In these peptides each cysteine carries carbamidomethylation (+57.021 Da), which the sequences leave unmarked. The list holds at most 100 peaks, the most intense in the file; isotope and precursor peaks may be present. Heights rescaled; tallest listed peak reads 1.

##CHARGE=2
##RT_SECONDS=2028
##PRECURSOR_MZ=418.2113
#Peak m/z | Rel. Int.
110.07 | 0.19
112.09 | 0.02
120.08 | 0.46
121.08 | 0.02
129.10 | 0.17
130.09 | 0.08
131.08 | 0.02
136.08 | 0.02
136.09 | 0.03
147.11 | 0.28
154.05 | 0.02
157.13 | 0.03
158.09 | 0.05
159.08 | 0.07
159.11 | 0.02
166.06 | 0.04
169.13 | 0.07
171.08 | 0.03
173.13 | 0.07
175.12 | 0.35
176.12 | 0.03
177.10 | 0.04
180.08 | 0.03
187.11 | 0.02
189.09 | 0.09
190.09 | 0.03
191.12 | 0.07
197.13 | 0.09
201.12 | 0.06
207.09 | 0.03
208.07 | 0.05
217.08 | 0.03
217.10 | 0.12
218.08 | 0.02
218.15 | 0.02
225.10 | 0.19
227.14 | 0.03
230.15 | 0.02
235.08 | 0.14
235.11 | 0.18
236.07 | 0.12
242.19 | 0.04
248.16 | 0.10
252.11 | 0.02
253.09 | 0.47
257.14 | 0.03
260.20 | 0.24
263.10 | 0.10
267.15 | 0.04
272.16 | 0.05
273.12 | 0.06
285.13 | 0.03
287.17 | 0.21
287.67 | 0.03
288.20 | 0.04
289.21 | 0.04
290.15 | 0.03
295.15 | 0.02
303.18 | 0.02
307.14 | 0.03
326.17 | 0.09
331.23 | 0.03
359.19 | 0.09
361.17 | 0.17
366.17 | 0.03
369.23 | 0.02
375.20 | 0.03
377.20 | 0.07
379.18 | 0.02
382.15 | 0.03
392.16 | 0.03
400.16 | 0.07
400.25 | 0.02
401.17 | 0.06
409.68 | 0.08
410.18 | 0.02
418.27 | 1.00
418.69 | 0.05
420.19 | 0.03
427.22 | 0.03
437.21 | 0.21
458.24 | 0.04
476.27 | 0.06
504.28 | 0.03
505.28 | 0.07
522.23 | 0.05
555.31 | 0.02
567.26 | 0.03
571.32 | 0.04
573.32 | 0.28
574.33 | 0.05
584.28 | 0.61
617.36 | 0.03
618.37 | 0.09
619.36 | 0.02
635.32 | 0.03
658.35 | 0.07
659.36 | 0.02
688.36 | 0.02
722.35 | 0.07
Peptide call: FDPVETK, good
Mass error: -5.1 ppm; Intensity explained: 27%; Backbone bonds with an ion: 6 of 6; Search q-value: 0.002; Residues the ladder does not order: none
Fragment assignments:
m/z 120.08: imm. F
m/z 573.32: y5
m/z 147.11: y1
m/z 287.17: y5(2+)
m/z 235.11: a2
m/z 129.10: y1-H2O
m/z 248.16: y2
m/z 263.10: b2
m/z 326.17: PVE internal
m/z 359.19: y3-H2O
m/z 130.09: y1-NH3
m/z 377.20: y3
m/z 476.27: y4
m/z 574.33: y5+i
m/z 287.67: y5(2+)+i
m/z 427.22: PVET internal
m/z 688.36: y6
m/z 121.08: imm. F+i
m/z 555.31: y5-H2O
m/z 230.15: y2-H2O

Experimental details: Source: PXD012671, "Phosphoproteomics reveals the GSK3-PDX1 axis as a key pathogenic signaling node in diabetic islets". Species listed for the study: Homo sapiens and Mus musculus. Conditions of this sample: material: pancreatic islets. The proteins were cleaved with trypsin. Acquisition: HCD on Q Exactive.